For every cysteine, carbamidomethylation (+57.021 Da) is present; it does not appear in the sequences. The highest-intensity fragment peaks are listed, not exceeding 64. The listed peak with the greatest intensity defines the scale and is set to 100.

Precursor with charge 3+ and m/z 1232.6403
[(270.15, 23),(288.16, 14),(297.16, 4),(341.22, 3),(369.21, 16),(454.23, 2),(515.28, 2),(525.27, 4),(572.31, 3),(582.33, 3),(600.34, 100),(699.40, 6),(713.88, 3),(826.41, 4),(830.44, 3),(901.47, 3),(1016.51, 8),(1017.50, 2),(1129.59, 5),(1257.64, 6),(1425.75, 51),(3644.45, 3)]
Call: SLSVQGPVVVAAAGHGEEININQPAGALDAMVPGLADK
Conf.: probable
Molecular formula: C160H263N45O53S; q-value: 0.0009; From protein: Uncharacterized protein (NVIE_018560, A0A060HRG3); Location: 90-127
Identified fragments:
- 270.15: b3-H2O
- 288.16: b3
- 297.16: int QPA
- 341.22: int INI
- 369.21: b4-H2O
- 454.23: int PGLAD
- 515.28: b5
- 525.27: int PAGALD
- 572.31: b6
- 582.33: y6-H2O
- 600.34: y6
- 699.40: y7
- 830.44: y8
- 1016.51: y10
- 1129.59: y11
- 1257.64: y13
- 1425.75: y15

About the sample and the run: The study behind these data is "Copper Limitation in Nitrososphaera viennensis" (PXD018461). The sample originates from Nitrososphaera viennensis EN76. Conditions of this sample: strain: EN76; material: cells; treatment: copper limitation (TETA chelator); time: 13 days; extract: TRIzol protein extract. Proteins were digested with trypsin. Acquisition instrument: Q Exactive Plus. Fragment m/z values are singly charged equivalents where a charge could be assigned, and as recorded otherwise.